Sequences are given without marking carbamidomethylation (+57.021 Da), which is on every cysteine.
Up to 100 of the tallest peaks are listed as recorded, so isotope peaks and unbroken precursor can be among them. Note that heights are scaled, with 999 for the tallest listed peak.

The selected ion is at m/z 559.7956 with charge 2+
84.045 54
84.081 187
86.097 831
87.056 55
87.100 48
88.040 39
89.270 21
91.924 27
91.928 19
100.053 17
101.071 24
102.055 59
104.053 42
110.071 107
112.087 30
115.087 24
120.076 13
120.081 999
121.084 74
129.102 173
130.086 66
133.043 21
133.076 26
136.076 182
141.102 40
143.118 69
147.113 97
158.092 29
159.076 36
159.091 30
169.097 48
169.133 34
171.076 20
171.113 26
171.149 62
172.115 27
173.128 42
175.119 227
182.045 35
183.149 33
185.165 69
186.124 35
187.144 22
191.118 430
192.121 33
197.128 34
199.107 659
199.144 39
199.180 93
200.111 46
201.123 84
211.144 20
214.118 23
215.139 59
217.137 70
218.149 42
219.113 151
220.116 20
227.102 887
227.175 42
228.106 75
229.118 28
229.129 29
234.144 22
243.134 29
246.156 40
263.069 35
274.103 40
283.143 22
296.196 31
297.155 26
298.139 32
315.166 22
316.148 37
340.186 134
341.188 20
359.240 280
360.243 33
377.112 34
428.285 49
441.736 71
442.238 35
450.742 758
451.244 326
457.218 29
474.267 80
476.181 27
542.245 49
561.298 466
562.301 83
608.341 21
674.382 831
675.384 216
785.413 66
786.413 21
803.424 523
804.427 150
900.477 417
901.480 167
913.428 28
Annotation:
mz,ion
84.05,E-H2O immonium
86.10,L/I immonium
87.10,L/I immonium 13C
88.04,D immonium
102.06,E immonium
112.09,R-NH3 immonium
120.08,F immonium
121.08,F immonium 13C
141.10,AP-CO internal
158.09,y1-NH3
169.10,AP internal
173.13,LS-CO internal
175.12,y1
191.12,a2
192.12,a2 13C
199.11,PE-CO internal
200.11,PE-CO internal 13C
201.12,LS internal
215.14,EL-CO internal
219.11,b2
220.12,b2 13C
227.10,PE internal
228.11,PE internal 13C
229.12,DL internal
229.13,y2-NH3
243.13,EL internal
246.16,y2
298.14,APE internal
316.15,LSD internal
340.19,PEL internal
341.19,PEL internal 13C
359.24,y3
360.24,y3 13C
441.74,y8-H2O^2+
442.24,y8-H2O^2+ 13C
450.74,y8^2+
451.24,y8^2+ 13C
474.27,y4
542.25,PELSD internal
674.38,y6
675.38,y6 13C
785.41,y7-H2O
786.41,y7-H2O 13C
803.42,y7
804.43,y7 13C
900.48,y8
901.48,y8 13C
Best match: FAPELSDLAR 99%
PTMs: none; Calculated mass: 1117.5768 Da; Precursor error: -0.1 ppm; Bonds covered: 7 of 9; Source protein: Oligoendopeptidase F (COPRO5265_0395, B5Y7L4); Observed mass: 1117.577 Da

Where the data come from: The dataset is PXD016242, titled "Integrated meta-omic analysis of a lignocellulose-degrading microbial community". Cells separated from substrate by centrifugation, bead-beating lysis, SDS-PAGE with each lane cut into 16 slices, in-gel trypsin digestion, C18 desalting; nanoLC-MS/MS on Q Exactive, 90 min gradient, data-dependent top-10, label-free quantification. Protease used: trypsin. Fragment spectra were generated by HCD and measured on Q Exactive.